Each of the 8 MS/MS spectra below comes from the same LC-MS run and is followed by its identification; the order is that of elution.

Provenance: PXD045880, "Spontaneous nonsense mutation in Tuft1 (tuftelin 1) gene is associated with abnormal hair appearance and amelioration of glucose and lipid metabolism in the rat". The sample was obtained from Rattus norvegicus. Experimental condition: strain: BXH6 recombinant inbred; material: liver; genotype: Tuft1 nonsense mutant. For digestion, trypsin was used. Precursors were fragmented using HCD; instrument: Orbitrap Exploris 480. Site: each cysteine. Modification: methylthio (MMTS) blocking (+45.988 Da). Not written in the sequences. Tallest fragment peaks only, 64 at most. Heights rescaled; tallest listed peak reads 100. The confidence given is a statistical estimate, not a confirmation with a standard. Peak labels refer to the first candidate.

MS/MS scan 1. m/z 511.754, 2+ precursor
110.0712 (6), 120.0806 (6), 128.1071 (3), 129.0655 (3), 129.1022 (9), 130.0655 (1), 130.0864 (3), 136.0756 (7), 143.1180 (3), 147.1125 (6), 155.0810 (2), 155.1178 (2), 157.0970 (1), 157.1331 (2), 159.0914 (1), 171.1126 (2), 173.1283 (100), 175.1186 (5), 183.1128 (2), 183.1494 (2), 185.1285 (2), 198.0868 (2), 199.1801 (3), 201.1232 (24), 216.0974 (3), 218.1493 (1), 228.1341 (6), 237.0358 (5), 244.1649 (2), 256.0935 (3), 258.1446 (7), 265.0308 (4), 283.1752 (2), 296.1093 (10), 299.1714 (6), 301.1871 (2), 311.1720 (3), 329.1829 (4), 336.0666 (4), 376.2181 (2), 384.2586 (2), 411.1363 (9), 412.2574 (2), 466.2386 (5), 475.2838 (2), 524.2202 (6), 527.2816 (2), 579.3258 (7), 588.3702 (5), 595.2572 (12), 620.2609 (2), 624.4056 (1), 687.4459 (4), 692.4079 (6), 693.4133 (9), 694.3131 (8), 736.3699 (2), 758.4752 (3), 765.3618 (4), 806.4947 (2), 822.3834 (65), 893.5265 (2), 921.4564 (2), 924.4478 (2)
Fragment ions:
* 147.11 = y1 +K
* 376.22 = y3 +TQ
* 475.28 = y4 +V
* 588.37 = y5 +I
* 758.48 = y7 +AV
* 265.03 = b2 +DC
* 336.07 = b3 +A
* 129.10 = y1-H2O
* 130.09 = y1-NH3
* 258.14 = y2-NH3
* 237.04 = a2
Candidate peptides: {"DCAVIVTQK": 0.90}
Likely also present: GASLLLYQR, charge 2, m/z 510.80; its peaks: b2 129.07, y1 175.12, b3 216.10, b4 329.18, y3 466.24, y4 579.33, y5 692.41

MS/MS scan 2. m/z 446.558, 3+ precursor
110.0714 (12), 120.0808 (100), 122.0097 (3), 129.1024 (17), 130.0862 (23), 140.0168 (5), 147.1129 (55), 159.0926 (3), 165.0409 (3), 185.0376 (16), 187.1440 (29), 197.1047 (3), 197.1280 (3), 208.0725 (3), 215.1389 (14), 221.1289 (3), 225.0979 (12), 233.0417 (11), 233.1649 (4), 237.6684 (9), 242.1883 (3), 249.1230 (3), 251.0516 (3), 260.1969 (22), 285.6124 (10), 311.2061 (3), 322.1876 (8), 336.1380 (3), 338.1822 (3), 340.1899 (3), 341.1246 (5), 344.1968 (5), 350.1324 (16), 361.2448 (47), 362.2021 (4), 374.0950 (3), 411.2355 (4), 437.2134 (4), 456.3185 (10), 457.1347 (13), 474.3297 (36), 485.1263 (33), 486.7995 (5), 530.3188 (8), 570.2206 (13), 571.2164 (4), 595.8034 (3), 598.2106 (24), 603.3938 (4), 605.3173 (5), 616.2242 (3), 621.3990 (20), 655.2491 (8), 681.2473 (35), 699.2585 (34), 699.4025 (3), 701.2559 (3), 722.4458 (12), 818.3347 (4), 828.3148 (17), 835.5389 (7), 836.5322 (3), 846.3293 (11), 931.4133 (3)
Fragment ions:
* 147.11 = y1 +K
* 260.20 = y2 +I
* 361.24 = y3 +T
* 474.33 = y4 +L
* 237.67 = y4 2+
* 621.40 = y5 +F
* 311.21 = y5 2+
* 722.45 = y6 +T
* 835.54 = y7 +I
* 486.80 = y8 2+ +H
* 530.32 = y9 2+ +S
* 616.22 = b5
* 129.10 = y1-H2O
* 130.09 = y1-NH3
* 242.19 = y2-H2O
* 456.32 = y4-H2O
* 603.39 = y5-H2O
* 595.80 = y10-H2O 2+
* 485.13 = b4-H2O
* 598.21 = b5-H2O
* 699.26 = b6-H2O
* 350.13 = b6-H2O 2+
* 846.33 = b7-H2O
* 251.05 = a2
* 187.14 = IT-CO internal
* 197.10 = SH-CO internal
* 197.13 = IT-H2O internal
* 215.14 = IT internal
* 221.13 = TF-CO internal
* 225.10 = SH internal
* 249.12 = TF internal
* 338.18 = SHI internal
* 374.10 = CSH internal
* 110.07 = imm(H)
* 120.08 = imm(F)
Candidate peptides: {"ECSHITFLTIK": 0.99}

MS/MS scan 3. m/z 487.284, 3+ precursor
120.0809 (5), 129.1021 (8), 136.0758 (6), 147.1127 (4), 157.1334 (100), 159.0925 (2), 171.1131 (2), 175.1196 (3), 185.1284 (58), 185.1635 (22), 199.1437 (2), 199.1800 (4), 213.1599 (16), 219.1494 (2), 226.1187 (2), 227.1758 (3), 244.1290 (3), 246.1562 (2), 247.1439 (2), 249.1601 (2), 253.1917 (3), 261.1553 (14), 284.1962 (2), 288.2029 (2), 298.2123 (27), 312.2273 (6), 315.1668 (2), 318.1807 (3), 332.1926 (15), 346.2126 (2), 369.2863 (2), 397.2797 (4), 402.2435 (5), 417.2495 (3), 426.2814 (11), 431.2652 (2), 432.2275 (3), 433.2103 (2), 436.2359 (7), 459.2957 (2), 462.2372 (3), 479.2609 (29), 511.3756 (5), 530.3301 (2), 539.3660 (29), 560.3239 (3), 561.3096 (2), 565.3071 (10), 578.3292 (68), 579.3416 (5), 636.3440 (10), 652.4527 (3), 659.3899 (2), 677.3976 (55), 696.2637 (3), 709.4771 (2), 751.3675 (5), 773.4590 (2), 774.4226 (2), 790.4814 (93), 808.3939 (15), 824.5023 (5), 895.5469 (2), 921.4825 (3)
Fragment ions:
* 175.12 = y1 +R
* 288.20 = y2 +L
* 402.24 = y3 +N
* 565.31 = y4 +Y
* 636.34 = y5 +A
* 751.37 = y6 +D
* 808.39 = y7 +G
* 921.48 = y8 +L
* 426.28 = b4
* 539.37 = b5 +L
* 652.45 = b6 +L
* 709.48 = b7 +G
* 824.50 = b8 +D
* 895.55 = b9 +A
* 136.08 = imm(Y)
Candidate peptides: {"RGVLLLGDAYNLR": 0.99}

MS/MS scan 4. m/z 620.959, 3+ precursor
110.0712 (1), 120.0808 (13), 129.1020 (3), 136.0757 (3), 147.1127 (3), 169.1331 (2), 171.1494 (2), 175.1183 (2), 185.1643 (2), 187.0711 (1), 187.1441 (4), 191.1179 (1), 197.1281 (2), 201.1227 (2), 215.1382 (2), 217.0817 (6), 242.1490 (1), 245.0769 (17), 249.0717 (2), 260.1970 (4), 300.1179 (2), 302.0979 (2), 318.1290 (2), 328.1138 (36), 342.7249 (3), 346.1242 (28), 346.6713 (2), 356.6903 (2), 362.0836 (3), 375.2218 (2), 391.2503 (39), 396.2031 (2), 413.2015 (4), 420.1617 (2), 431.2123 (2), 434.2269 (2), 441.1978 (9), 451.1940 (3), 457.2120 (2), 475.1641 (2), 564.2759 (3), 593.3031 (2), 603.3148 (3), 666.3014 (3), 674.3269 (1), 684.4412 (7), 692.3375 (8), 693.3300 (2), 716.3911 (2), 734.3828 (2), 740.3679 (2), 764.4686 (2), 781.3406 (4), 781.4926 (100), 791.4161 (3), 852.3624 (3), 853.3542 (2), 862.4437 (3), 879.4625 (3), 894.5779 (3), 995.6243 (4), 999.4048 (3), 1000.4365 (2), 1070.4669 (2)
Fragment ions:
* 147.11 = y1 +K
* 260.20 = y2 +I
* 375.22 = y3 +D
* 666.30 = y6 +CAA
* 852.36 = y8 +AD
* 1070.47 = y10 +AF
* 451.19 = b4
* 564.28 = b5 +L
* 692.34 = b6 +Q
* 346.67 = b6 2+
* 791.42 = b7 +V
* 396.20 = b7 2+
* 862.44 = b8 +A
* 129.10 = y1-H2O
* 674.33 = b6-H2O
* 110.07 = imm(H)
* 120.08 = imm(F)
Candidate peptides: {"HSPELQVAFADCAADIK": 0.90}

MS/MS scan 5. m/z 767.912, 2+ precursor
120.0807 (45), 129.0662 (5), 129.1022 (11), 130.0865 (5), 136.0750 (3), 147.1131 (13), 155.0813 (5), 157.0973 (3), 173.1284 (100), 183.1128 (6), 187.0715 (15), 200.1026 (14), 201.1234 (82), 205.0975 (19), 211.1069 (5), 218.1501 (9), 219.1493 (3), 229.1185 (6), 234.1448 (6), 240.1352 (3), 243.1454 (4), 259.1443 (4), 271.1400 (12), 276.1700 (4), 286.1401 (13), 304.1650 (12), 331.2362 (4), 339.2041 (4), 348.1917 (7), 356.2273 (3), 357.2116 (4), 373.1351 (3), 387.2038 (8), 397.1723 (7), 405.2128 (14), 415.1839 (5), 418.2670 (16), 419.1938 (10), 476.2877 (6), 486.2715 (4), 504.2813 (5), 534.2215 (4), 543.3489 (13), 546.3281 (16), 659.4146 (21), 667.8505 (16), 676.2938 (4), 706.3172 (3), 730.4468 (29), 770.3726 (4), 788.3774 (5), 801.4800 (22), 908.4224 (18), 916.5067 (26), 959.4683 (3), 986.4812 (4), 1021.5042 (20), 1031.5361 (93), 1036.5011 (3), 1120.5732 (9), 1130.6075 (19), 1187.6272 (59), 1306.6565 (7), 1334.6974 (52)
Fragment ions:
* 147.11 = y1 +K
* 218.15 = y2 +A
* 331.24 = y3 +L
* 418.27 = y4 +S
* 546.33 = y5 +Q
* 659.41 = y6 +L
* 730.45 = y7 +A
* 801.48 = y8 +A
* 916.51 = y9 +D
* 1031.54 = y10 +D
* 1130.61 = y11 +V
* 1187.63 = y12 +G
* 1334.70 = y13 +F
* 667.85 = y13 2+
* 201.12 = b2 +TV
* 348.19 = b3 +F
* 405.21 = b4 +G
* 504.28 = b5 +V
* 129.10 = y1-H2O
* 130.09 = y1-NH3
* 357.21 = y7-NH3 2+
* 183.11 = b2-H2O
* 387.20 = b4-H2O
* 486.27 = b5-H2O
* 173.13 = a2
* 476.29 = a5
* 157.10 = GV internal
* 187.07 = DA internal
* 205.10 = FG internal
* 304.17 = VFG internal
* 373.14 = DDAA internal
* 419.19 = FGVD internal
* 120.08 = imm(F)
Candidate peptides: {"TVFGVDDAALQSLAK": 0.99}
Likely also present: EVGEVLCTDPLVSK, charge 2, m/z 767.88; its peaks: b2 229.12, y2 234.14, b3 286.14, b4 415.18, y5 543.35, y8 908.42, y9 1021.50, y10 1120.57

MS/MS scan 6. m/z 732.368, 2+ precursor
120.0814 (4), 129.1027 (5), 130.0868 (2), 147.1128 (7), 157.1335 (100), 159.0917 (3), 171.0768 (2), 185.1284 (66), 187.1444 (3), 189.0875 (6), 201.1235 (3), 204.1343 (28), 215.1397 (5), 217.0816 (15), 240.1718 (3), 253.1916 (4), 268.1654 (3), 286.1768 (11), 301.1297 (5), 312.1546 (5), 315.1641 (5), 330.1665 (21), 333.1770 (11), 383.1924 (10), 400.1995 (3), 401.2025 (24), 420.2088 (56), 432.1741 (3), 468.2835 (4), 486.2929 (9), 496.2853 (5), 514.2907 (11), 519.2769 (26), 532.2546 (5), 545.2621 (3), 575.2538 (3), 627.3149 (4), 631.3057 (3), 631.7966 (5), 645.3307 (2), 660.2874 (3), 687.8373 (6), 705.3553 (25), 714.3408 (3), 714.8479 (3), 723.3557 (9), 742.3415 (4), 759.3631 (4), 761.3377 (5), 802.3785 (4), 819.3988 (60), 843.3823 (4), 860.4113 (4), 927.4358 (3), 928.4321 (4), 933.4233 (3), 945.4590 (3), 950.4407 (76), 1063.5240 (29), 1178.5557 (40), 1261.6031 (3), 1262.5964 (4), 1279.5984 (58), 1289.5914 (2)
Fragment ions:
* 147.11 = y1 +K
* 204.13 = y2 +G
* 333.18 = y3 +E
* 420.21 = y4 +S
* 519.28 = y5 +V
* 705.36 = y6 +W
* 819.40 = y7 +N
* 950.44 = y8 +M
* 1063.52 = y9 +L
* 1178.56 = y10 +D
* 1279.60 = y11 +T
* 185.13 = b2 +AL
* 286.18 = b3 +T
* 401.20 = b4 +D
* 514.29 = b5 +L
* 645.33 = b6 +M
* 759.36 = b7 +N
* 129.10 = y1-H2O
* 130.09 = y1-NH3
* 315.16 = y3-H2O
* 802.38 = y7-NH3
* 687.84 = y12-H2O 2+
* 268.17 = b3-H2O
* 383.19 = b4-H2O
* 627.31 = b6-H2O
* 742.34 = b7-NH3
* 927.44 = b8-H2O
* 928.43 = b8-NH3
* 157.13 = a2
* 486.29 = a5
* 723.36 = precursor-H2O 2+
* 187.14 = LT-CO internal
* 189.09 = TD-CO internal
* 215.14 = LT internal
* 217.08 = TD internal
* 301.13 = NW internal
* 312.15 = LTD-H2O internal
* 330.17 = LTD internal
* 400.20 = NWV internal
* 159.09 = imm(W)
Candidate peptides: {"ALTDLMNWVSEGK": 0.99}

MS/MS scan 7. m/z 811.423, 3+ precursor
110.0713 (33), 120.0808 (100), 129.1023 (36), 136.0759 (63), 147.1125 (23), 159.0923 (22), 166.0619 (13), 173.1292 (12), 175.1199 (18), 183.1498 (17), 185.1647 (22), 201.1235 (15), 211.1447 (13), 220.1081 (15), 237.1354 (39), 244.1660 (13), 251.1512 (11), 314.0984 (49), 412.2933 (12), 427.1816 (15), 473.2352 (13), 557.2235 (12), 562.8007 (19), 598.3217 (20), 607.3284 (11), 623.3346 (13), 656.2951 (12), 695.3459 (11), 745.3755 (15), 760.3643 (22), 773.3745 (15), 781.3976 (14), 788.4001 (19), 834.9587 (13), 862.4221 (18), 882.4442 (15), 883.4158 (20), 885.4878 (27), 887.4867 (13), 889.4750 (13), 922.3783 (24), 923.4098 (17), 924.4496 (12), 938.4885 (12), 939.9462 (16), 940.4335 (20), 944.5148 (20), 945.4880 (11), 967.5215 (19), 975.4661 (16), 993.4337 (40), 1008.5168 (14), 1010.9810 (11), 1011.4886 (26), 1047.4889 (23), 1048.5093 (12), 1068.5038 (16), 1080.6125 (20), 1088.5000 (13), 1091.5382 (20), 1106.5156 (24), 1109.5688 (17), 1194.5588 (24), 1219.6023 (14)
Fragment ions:
* 147.11 = y1 +K
* 557.22 = y5
* 656.30 = y6 +V
* 993.43 = y9 +AHE
* 1106.52 = y10 +L
* 1219.60 = y11 +L
* 939.95 = y18 2+
* 975.47 = y19 2+ +A
* 1010.98 = y20 2+ +A
* 412.29 = b4
* 887.49 = b9
* 944.51 = b10 +G
* 607.33 = b13 2+ +PTA
* 129.10 = y1-H2O
* 1088.50 = y10-H2O
* 562.80 = b12-H2O 2+
* 598.32 = b13-H2O 2+
* 110.07 = imm(H)
* 120.08 = imm(F)
* 1011.49 = y20 2+ isotope
Candidate peptides: {"KGLIAAICAGPTALLAHEVGFGCK": 0.90}

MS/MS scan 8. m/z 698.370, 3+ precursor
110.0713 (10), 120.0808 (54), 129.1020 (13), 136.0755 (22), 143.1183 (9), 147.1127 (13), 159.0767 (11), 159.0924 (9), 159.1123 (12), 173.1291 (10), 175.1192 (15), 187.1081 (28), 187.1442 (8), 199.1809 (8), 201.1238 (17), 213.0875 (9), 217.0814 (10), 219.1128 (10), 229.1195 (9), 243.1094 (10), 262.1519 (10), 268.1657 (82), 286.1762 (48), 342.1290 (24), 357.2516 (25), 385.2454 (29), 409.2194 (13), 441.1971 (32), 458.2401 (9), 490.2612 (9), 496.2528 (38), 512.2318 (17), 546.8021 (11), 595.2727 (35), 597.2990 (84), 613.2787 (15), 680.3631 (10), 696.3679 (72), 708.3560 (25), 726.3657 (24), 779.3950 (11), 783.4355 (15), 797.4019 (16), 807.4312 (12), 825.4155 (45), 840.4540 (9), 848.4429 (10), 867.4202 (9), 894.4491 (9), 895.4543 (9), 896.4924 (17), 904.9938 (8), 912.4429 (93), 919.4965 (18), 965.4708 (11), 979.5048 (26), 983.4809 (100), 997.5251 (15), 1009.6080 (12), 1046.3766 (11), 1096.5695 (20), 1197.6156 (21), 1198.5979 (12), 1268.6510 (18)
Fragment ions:
* 175.12 = y1 +R
* 262.15 = y2 +S
* 409.22 = y3 +F
* 496.25 = y4 +S
* 597.30 = y5 +T
* 696.37 = y6 +V
* 825.42 = y7 +E
* 912.44 = y8 +S
* 983.48 = y9 +A
* 1096.57 = y10 +I
* 1197.62 = y11 +T
* 187.11 = b2 +VS
* 286.18 = b3 +V
* 385.25 = b4 +V
* 726.37 = b7 +PDE
* 997.53 = b10 +VAT
* 965.47 = y9-H2O
* 797.40 = y15-H2O 2+
* 895.45 = y17-H2O 2+
* 268.17 = b3-H2O
* 708.36 = b7-H2O
* 807.43 = b8-H2O
* 979.50 = b10-H2O
* 159.11 = a2
* 357.25 = a4
* 159.08 = AS internal
* 173.13 = VT-CO internal
* 201.12 = VT internal
* 213.09 = PD internal
* 217.08 = SE internal
* 229.12 = EV internal
* 342.13 = PDE internal
* 441.20 = VPDE internal
* 120.08 = imm(F)
Candidate peptides: {"VSVVPDEVATIASEVTSFSR": 0.90}